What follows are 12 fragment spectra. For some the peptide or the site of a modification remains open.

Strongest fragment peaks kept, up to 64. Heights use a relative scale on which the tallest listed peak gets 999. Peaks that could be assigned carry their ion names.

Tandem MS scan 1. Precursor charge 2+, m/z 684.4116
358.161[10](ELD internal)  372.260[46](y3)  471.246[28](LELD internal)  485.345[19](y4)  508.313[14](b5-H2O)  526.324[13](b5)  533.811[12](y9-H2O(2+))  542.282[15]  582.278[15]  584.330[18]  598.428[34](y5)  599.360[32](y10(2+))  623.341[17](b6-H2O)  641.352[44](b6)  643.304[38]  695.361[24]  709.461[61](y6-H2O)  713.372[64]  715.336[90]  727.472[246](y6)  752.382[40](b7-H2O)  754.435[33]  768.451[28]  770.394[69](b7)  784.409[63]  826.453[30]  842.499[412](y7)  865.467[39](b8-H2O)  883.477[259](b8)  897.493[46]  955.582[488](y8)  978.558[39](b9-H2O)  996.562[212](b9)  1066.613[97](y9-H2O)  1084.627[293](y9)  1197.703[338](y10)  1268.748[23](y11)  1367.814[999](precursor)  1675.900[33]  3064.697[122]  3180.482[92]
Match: VALELDELIKPK, 0.99

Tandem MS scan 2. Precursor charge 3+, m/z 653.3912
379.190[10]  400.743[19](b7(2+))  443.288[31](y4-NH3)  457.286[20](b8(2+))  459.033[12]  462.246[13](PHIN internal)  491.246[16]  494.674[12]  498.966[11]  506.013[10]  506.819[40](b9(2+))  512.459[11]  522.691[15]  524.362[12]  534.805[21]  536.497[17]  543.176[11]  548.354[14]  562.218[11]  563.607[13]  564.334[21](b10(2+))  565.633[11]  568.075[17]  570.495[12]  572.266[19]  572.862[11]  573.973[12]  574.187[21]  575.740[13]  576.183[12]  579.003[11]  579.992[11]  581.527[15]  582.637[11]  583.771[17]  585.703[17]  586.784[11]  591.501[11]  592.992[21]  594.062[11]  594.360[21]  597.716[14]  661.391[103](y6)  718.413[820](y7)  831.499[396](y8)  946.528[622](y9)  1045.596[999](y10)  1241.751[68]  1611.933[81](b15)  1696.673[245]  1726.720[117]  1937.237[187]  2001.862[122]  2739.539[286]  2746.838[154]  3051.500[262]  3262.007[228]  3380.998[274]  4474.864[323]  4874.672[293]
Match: KLPHINPIVDLGNSISLK, 0.90

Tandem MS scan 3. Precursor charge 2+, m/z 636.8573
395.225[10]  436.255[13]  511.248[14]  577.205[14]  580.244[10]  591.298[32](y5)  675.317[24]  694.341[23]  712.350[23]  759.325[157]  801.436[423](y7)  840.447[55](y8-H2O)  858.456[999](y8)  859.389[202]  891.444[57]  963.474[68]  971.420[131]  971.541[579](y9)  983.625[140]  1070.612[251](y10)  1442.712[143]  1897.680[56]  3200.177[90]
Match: TTVLGPISDELK, 0.90

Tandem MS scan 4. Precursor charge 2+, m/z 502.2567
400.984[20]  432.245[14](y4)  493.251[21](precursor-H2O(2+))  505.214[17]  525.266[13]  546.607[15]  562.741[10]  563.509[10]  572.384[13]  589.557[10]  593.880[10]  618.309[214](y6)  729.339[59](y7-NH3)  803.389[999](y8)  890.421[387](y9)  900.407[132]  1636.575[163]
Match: LSGQGEVGEK, 0.90

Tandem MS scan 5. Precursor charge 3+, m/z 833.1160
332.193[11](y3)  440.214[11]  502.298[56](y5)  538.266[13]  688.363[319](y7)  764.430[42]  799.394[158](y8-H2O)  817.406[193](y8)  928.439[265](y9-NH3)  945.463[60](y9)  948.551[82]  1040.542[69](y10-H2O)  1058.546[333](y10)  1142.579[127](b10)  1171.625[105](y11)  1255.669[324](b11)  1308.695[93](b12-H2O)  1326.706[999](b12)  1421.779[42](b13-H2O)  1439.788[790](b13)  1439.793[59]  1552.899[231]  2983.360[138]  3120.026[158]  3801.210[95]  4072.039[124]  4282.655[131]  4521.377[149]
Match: TNYIGTEHILLAIIQEGEGIANK, 0.90

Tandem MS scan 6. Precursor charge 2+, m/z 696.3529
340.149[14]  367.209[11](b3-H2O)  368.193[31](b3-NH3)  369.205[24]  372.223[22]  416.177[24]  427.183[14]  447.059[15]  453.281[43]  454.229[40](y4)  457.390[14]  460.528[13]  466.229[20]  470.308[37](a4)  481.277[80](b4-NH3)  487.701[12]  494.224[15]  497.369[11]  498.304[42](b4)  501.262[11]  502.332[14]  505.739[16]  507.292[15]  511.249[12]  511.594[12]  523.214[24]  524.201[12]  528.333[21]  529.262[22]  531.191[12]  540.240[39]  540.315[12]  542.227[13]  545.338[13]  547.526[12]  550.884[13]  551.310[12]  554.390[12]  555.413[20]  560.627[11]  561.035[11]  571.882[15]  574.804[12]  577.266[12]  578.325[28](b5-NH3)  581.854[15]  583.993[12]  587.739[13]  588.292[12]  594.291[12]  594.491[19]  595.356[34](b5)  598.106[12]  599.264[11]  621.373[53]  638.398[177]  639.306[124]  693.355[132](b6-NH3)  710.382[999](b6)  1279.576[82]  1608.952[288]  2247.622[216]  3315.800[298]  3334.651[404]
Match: REVLPDPMYGSK, 0.90

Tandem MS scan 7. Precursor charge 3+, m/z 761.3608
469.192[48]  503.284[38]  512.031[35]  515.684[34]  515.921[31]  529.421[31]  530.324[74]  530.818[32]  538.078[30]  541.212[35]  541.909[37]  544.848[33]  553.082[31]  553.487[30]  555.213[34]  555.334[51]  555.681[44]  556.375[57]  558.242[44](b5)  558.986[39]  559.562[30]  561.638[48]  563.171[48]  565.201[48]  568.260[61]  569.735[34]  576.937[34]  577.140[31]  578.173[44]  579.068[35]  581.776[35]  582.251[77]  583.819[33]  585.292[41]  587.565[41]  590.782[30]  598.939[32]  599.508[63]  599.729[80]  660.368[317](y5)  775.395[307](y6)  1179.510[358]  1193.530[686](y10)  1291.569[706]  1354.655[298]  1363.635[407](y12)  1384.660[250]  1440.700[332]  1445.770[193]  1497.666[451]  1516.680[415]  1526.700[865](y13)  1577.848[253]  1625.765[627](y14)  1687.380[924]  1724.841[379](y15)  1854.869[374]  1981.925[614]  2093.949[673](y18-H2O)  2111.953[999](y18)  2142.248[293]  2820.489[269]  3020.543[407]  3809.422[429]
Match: VAEEEVVYGISDTDDKDEIR, 0.90

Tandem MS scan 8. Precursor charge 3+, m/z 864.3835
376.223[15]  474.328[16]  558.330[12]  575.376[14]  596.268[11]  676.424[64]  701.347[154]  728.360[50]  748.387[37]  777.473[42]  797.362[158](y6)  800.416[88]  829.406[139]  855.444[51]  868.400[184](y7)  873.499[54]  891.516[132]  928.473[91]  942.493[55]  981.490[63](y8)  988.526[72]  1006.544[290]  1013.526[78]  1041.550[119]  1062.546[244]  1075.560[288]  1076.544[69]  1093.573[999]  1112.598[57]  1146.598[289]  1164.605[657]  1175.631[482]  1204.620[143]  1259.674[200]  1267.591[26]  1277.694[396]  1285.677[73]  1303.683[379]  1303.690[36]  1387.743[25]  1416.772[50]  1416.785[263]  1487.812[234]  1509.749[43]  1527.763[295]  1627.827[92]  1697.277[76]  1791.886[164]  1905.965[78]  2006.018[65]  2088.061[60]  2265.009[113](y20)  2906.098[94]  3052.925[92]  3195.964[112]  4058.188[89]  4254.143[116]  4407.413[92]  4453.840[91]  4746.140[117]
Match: YYTYSGGAHGFYQDIAYNVDMR, 0.60; alternatively anything else, 0.40

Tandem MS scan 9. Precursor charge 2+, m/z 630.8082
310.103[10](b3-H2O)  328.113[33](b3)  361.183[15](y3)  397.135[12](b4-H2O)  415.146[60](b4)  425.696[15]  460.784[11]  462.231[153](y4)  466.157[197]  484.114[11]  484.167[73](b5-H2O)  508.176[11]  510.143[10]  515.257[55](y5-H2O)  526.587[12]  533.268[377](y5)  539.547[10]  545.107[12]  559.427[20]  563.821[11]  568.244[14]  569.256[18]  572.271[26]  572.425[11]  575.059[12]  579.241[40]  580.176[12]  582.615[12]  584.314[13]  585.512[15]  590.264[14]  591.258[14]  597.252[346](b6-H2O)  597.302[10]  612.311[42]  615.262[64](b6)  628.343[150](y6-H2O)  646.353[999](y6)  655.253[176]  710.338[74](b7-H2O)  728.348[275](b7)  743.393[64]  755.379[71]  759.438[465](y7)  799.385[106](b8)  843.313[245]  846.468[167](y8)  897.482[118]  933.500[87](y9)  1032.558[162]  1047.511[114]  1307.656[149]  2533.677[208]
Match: [Gln->pyro-Glu]-QSESSILATEGR, 0.99

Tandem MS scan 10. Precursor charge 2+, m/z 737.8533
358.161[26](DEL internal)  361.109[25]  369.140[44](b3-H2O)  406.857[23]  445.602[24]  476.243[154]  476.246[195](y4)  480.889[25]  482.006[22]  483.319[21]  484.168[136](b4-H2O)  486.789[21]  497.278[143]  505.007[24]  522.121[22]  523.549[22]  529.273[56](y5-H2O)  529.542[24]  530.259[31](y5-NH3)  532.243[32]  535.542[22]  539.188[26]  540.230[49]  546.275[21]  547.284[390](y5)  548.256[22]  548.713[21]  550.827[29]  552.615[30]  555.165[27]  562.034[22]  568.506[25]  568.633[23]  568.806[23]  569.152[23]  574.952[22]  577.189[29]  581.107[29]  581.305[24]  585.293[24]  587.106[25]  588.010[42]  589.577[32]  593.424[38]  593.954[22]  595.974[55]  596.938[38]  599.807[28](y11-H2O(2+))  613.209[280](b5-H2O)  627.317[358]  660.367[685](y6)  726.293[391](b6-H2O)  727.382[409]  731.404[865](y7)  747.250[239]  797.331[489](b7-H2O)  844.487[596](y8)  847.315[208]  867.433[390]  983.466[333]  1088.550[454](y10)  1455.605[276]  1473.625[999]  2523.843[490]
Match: EEQDELALASQNK, 0.99

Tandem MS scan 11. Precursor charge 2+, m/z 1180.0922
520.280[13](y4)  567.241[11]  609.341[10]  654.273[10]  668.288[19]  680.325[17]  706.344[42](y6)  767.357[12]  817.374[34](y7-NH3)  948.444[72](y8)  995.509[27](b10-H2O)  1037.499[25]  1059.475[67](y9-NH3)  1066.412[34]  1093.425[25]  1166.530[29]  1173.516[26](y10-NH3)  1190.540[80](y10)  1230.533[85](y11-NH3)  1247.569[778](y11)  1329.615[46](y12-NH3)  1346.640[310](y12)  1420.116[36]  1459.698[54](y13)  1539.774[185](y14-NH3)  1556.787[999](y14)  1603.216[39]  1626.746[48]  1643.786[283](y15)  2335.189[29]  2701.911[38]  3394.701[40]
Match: ADISTEVSPIVGNQNQGEEMIK, 0.90

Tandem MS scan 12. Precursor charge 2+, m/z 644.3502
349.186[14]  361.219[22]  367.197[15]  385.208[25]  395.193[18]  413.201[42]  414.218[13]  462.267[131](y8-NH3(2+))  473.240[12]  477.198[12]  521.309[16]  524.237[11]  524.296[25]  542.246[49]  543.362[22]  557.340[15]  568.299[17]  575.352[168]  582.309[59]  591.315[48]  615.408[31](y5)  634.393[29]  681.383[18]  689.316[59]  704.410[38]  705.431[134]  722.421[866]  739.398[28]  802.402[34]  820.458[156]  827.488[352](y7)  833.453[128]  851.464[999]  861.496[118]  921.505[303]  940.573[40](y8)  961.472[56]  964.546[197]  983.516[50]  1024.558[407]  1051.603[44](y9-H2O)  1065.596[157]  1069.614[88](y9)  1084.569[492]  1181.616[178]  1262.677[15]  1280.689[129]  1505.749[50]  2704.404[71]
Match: SMEIPDELIIK, 0.90

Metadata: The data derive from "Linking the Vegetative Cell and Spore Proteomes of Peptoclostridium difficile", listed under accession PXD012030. The biological source of the sample is Clostridioides difficile 630. Sample details: strain: 630; method: 15N metabolic labelling; ZIC-HILIC fractionation; nanoLC FT-ICR MS/MS. Proteolysis was carried out with trypsin.